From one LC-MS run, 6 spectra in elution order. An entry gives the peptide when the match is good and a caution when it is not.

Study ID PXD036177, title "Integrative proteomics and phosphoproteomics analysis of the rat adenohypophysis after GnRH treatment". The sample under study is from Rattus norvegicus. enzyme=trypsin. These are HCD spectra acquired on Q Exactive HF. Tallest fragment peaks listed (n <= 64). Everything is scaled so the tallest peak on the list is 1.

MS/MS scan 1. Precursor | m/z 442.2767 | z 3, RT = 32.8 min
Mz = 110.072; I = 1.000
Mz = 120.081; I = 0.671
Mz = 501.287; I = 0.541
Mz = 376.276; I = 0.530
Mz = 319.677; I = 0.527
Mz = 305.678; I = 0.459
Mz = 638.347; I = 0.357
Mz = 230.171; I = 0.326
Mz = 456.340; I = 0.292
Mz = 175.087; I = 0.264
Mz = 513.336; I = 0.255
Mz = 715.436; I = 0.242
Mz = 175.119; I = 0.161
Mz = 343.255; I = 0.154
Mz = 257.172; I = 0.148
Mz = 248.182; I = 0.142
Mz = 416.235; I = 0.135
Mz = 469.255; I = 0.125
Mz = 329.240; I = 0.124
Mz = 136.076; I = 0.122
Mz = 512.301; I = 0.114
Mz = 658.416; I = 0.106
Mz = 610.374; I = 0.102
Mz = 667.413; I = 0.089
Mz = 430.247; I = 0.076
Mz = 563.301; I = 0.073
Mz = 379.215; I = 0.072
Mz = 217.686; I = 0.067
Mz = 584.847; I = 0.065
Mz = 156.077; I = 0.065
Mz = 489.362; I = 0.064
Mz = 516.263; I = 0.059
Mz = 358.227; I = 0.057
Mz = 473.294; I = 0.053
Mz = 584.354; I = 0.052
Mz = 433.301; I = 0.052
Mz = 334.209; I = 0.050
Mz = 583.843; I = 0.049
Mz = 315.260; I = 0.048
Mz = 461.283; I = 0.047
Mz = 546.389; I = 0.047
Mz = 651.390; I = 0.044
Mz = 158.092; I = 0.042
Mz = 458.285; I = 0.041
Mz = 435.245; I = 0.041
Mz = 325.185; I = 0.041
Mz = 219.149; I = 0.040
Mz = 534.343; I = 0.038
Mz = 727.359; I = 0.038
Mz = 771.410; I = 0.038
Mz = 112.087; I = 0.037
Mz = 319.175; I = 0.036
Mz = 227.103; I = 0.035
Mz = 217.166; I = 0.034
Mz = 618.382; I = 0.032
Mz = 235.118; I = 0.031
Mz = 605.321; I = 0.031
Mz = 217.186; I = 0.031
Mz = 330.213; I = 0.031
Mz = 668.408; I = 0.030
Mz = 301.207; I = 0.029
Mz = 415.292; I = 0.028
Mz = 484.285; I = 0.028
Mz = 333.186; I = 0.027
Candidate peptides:
- [+229.1629]-ILQMSFK[+229.1629]	likely, 75%
Assignments: 120.081 [Imm-F] | 230.171 [whole tag] | 315.260 [a1] | 343.255 [b1] | 376.276 [y1] | 435.245 [y5++] | 456.340 [b2] | 610.374 [y3] | 715.436 [b4]

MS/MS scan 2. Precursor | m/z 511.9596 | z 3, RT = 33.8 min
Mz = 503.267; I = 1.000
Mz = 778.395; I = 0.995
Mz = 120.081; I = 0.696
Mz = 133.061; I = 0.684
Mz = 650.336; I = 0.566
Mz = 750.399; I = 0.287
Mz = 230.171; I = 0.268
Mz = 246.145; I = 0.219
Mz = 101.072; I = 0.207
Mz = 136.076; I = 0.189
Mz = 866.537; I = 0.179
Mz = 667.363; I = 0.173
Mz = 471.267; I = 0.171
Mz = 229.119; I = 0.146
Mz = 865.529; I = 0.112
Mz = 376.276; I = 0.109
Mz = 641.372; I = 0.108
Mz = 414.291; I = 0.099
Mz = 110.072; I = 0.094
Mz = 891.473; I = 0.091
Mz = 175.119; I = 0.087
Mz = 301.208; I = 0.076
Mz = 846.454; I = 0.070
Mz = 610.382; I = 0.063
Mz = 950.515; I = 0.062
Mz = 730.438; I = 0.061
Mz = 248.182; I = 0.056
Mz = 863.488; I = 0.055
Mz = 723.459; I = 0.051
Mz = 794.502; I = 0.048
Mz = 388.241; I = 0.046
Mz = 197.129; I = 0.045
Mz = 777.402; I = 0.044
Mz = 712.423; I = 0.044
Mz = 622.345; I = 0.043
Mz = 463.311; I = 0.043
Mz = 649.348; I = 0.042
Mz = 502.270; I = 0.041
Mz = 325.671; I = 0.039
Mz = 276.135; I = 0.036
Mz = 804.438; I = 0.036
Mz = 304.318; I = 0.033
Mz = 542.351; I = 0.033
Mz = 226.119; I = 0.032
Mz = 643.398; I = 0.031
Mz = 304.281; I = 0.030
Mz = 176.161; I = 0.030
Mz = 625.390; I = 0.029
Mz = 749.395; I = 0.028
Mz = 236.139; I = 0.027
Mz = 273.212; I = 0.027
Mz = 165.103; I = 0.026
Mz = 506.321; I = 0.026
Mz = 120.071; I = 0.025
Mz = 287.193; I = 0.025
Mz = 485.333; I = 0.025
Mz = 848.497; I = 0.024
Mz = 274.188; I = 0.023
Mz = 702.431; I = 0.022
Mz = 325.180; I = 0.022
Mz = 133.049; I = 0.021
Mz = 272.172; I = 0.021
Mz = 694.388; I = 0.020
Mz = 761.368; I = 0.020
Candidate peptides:
- [+229.1629]-VGVGTSYGLPQAR	probable, 90%
Precursor error: +3.6 ppm
Cleavages seen: 8 of 12
Order not fixed by the main ion series: V1-V3, P10-A12
Assignments: 101.072 [Imm-Q] | 136.076 [Imm-Y] | 175.119 [y1] | 230.171 [whole tag] | 236.139 [y4++] | 471.267 [y4] | 485.333 [b3] | 542.351 [b4] | 625.390 [b5-H2O] | 641.372 [y6] | 643.398 [b5] | 702.431 [a6] | 712.423 [b6-H2O] | 730.438 [b6] | 804.438 [y7] | 891.473 [y8] | 950.515 [b8]

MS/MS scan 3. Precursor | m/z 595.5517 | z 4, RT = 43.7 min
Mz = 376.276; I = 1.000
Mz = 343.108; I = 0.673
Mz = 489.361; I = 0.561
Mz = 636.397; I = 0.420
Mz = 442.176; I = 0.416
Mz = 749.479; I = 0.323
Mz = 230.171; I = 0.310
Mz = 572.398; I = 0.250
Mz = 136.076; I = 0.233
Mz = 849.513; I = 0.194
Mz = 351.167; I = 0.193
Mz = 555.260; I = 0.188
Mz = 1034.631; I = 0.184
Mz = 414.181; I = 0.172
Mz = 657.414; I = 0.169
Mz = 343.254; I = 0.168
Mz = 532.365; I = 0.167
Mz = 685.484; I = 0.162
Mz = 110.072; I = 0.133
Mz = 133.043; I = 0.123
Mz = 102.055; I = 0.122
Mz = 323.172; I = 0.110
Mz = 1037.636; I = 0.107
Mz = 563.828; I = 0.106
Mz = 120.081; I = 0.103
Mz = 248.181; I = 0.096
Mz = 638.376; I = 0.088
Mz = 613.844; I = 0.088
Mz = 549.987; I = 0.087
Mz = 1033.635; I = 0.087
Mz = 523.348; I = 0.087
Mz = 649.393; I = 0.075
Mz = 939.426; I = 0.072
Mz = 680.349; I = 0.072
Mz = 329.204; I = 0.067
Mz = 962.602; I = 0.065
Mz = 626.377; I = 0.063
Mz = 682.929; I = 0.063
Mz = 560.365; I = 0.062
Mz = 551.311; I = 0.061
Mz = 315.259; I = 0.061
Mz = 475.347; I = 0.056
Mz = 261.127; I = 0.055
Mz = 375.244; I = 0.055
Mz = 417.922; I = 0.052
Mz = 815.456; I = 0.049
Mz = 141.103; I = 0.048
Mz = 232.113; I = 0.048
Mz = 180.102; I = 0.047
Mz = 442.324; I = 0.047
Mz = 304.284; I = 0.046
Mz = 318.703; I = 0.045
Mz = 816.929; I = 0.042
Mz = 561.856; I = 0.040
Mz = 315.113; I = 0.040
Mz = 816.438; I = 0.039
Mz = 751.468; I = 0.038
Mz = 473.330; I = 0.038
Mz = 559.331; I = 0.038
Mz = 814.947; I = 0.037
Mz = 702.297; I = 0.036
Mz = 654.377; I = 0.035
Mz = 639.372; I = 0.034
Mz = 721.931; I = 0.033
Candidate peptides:
- [+229.1629]-TGYESGDYEM[+15.9949]LGEGLGVK[+229.1629]	probable, 90%
Precursor error: +2.5 ppm
Cleavages seen: 6 of 17
Order not fixed by the main ion series: T1-Y3, S5-D7, Y8-L15
Assignments: 102.055 [Imm-E] | 136.076 [Imm-Y] | 230.171 [whole tag] | 376.276 [y1] | 475.347 [y2] | 532.365 [y3] | 551.311 [b3] | 680.349 [b4] | 939.426 [b7]

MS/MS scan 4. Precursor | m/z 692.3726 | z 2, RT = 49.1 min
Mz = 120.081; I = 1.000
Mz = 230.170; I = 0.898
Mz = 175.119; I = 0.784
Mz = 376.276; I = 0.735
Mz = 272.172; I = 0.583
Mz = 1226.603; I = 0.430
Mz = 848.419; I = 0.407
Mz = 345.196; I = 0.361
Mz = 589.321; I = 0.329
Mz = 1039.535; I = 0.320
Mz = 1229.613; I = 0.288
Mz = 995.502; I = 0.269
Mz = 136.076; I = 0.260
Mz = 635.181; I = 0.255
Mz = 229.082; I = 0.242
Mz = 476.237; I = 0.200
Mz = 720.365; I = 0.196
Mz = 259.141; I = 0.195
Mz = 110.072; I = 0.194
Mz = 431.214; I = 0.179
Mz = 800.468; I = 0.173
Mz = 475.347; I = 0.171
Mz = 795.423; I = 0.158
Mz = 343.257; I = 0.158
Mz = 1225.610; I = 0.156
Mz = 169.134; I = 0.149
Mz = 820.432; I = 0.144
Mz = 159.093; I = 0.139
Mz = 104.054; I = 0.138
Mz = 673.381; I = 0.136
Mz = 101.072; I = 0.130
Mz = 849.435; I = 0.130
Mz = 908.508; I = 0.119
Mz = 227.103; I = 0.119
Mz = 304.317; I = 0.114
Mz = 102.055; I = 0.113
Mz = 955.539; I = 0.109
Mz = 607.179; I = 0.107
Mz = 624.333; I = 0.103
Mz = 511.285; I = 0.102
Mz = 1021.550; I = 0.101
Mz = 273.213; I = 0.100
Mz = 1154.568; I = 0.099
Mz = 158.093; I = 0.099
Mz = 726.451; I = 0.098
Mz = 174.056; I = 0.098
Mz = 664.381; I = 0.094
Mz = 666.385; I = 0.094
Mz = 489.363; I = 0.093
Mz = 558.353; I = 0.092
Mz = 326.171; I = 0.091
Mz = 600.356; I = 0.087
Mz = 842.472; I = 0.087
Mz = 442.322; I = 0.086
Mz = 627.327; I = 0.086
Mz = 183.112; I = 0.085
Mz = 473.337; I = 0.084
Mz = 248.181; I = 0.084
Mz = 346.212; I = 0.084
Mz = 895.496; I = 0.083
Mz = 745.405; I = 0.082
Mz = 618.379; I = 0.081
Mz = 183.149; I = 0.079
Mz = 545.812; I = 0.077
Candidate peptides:
- [+229.1629]-DMIMQFITR	confident, 99%
Precursor error: +3.8 ppm
Cleavages seen: 7 of 8
Order not fixed by the main ion series: I7-T8
Assignments: 101.072 [Imm-Q] | 104.054 [Imm-M] | 120.081 [Imm-F] | 158.093 [y1-NH3] | 175.119 [y1] | 230.170 [whole tag] | 259.141 [y2-NH3] | 345.196 [b1] | 476.237 [b2] | 589.321 [b3] | 664.381 [y5] | 720.365 [b4] | 795.423 [y6] | 820.432 [a5] | 848.419 [b5] | 908.508 [y7] | 995.502 [b6] | 1021.550 [y8-H2O] | 1039.535 [y8]

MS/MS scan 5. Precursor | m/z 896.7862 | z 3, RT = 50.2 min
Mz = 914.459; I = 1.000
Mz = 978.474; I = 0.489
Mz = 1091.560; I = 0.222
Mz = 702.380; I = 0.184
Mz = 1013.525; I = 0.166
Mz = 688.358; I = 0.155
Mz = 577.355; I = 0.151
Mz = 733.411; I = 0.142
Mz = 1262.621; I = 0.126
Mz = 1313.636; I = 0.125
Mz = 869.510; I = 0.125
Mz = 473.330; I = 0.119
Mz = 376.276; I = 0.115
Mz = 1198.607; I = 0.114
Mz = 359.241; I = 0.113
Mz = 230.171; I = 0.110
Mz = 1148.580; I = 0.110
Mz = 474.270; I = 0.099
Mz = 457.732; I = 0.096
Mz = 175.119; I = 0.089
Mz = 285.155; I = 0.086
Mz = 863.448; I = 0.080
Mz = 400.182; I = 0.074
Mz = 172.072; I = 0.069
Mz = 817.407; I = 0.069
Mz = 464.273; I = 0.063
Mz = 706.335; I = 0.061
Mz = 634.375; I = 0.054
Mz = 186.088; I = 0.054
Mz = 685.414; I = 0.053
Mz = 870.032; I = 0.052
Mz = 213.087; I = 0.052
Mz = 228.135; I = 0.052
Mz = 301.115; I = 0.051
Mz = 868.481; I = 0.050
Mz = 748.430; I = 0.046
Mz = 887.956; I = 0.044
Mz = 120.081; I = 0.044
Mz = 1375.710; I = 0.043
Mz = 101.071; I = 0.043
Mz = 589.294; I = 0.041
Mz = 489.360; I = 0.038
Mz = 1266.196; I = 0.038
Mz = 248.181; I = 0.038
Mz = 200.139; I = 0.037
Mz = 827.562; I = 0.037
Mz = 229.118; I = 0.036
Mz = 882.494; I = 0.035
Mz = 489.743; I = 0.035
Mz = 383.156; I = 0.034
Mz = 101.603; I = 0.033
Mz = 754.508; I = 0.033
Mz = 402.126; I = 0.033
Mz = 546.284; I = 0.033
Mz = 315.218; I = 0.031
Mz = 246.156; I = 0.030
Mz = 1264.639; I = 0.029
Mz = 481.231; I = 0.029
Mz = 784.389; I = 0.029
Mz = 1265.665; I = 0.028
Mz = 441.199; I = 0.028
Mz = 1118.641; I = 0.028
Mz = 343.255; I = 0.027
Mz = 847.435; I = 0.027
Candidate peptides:
- [+229.1629]-SFLGNDDIGNLDGQVPDLDDLAR	confident, 99%
Precursor error: +4.7 ppm
Cleavages seen: 19 of 22
Order not fixed by the main ion series: S1-F2, N5-D6, G13-Q14
Assignments: 101.071 [Imm-Q] | 120.081 [Imm-F] | 172.072 [internal GN] | 175.119 [y1] | 186.088 [internal GQ] | 200.139 [internal NL-CO] | 213.087 [internal PD] | 228.135 [internal NL] | 229.118 [internal DI] | 230.171 [whole tag] | 246.156 [y2] | 285.155 [internal LGN] | 301.115 [internal DGQ] | 359.241 [y3] | 400.182 [internal LGND] | 402.126 [internal GNDD] | 441.199 [internal PDLD] | 457.732 [y8++] | 464.273 [b2] | 474.270 [y4] | 577.355 [b3] | 589.294 [y5] | 634.375 [b4] | 702.380 [y6] | 817.407 [y7] | 863.448 [b6] | 914.459 [y8] | 978.474 [b7] | 1013.525 [y9] | 1091.560 [b8] | 1148.580 [b9] | 1198.607 [y11] | 1262.621 [b10] | 1313.636 [y12] | 1375.710 [b11]

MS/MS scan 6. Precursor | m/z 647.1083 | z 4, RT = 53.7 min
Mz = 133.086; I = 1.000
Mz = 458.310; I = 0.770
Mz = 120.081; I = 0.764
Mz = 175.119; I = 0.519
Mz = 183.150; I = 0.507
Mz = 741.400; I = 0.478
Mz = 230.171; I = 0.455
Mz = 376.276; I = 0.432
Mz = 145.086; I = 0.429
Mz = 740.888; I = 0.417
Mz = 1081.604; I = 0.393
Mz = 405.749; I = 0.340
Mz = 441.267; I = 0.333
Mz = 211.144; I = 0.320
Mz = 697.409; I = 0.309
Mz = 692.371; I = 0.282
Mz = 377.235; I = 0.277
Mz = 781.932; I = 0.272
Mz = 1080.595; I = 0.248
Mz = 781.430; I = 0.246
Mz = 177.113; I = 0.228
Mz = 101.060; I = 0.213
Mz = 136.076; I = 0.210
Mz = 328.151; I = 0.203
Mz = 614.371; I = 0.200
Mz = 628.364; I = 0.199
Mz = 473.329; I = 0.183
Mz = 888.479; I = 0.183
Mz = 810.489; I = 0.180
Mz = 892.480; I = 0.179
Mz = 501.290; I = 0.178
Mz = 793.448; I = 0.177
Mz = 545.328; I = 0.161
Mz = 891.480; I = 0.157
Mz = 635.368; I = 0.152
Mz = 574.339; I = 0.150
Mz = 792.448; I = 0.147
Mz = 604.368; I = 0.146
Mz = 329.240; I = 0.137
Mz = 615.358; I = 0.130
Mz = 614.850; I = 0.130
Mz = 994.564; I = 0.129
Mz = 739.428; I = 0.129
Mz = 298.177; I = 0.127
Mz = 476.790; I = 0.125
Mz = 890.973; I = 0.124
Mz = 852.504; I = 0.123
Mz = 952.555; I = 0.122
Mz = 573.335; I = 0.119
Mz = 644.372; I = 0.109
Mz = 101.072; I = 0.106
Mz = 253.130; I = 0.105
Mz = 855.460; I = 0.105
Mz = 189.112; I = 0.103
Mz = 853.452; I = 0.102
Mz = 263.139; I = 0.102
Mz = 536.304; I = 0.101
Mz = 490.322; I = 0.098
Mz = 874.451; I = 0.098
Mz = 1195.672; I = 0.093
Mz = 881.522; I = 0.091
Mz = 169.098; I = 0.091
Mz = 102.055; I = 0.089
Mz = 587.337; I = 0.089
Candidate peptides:
- [+229.1629]-VPWEFPPDTTLLDLQNNK[+229.1629]	probable, 90%
Precursor error: +3.8 ppm
Cleavages seen: 7 of 17
Order not fixed by the main ion series: P2-E4, P6-T9, T10-Q15
Assignments: 101.072 [Imm-Q] | 102.055 [Imm-E] | 120.081 [Imm-F] | 230.171 [whole tag] | 329.240 [b1] | 376.276 [y1] | 490.322 [y2] | 587.337 [y3-NH3] | 604.368 [y3] | 635.368 [y9-H2O++] | 644.372 [y9++] | 741.400 [b4] | 888.479 [b5]